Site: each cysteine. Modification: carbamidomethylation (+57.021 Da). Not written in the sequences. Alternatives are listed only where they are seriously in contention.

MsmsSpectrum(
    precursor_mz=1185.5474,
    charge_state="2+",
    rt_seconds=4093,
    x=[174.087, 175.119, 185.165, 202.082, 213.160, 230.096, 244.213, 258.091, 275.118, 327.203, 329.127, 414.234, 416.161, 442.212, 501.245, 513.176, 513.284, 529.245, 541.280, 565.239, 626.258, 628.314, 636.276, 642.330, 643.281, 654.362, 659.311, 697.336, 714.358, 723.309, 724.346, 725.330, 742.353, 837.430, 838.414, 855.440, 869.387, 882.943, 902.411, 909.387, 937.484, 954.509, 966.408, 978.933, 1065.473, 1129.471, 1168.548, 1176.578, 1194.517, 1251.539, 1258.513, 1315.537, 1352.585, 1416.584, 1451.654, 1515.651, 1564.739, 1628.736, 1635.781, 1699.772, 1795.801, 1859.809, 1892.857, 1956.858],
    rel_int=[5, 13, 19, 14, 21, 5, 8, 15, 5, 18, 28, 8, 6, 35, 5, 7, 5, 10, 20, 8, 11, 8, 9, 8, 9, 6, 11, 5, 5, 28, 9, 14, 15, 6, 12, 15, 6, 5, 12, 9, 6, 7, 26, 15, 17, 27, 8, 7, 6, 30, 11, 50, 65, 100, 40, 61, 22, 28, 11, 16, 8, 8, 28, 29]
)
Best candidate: LVNSPCALVTGEYGWSANM[+15.9949]ER
Certainty: almost certain, 99%
Mods: oxidation on M19 | Elemental formula: C101H156N28O34S2 | Monoisotopic mass: 2369.0780 Da | Explained intensity: 90% | Bond coverage: 17 of 20 | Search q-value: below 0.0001 | Order taken from the database: L1-V2, N18-E20
Peak identities: 174.087: int(NS-CO) | 175.119: y1 | 185.165: a2 | 202.082: int(NS) | 213.160: b2 | 230.096: int(PC-CO) | 258.091: int(PC) | 327.203: b3 | 329.127: int(PCA) | 414.234: b4 | 416.161: int(SPCA) | 442.212: int(PCAL) | 541.280: int(PCALV) | 565.239: y4 | 636.276: y5 | 642.330: int(PCALVT) | 659.311: y6-CH4SO | 714.358: a7 | 723.309: y6 | 724.346: b7-H2O | 725.330: b7-NH3 | 742.353: b7 | 837.430: b8-H2O | 838.414: b8-NH3 | 855.440: b8 | 902.411: y8-CH4SO | 909.387: y7 | 937.484: b9-NH3 | 954.509: b9 | 966.408: y8 | 978.933: y17++ | 1065.473: y9-CH4SO | 1129.471: y9 | 1194.517: y10-CH4SO | 1251.539: y11-CH4SO | 1258.513: y10 | 1315.537: y11 | 1352.585: y12-CH4SO | 1416.584: y12 | 1451.654: y13-CH4SO | 1515.651: y13 | 1564.739: y14-CH4SO | 1628.736: y14 | 1635.781: y15-CH4SO | 1699.772: y15 | 1795.801: y16-CH4SO | 1859.809: y16 | 1892.857: y17-CH4SO | 1956.858: y17

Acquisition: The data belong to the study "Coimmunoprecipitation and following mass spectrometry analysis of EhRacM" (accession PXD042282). The sample material stems from Entamoeba histolytica HM-1:IMSS. Peptides were produced with trypsin as the protease. Recorded on Orbitrap Fusion Lumos.